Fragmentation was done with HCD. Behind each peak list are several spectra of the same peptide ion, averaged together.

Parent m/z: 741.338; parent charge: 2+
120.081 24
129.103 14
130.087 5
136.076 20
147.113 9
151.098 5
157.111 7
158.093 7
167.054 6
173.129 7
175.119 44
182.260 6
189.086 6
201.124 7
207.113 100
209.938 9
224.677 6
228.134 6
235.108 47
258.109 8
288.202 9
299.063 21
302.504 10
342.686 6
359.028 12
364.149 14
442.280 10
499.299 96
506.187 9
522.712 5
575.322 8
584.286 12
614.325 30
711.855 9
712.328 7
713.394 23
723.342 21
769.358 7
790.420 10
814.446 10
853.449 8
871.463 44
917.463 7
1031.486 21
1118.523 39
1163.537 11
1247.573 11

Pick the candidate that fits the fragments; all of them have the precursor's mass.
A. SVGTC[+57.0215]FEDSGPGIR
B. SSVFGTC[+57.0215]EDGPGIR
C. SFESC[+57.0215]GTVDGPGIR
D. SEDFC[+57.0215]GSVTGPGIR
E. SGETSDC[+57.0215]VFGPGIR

The answer is C. Count of matched b and y ions: 4 for A, 5 for B, 13 for C, 4 for D and 4 for E.

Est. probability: 0.99
Ions assigned: 207.11 a2, 499.30 y5, 235.11 b2, 175.12 y1, 871.46 y9, 1118.52 y11, 614.33 y6, 120.08 Imm-F, 713.39 y7, 1031.49 y10, 364.15 b3, 1247.57 y12, 442.28 y4, 814.45 y8, 288.20 y2, 853.45 y9-H2O, 173.13 int(TV-CO), 201.12 int(TV), 158.09 y1-NH3, 157.11 y1-H2O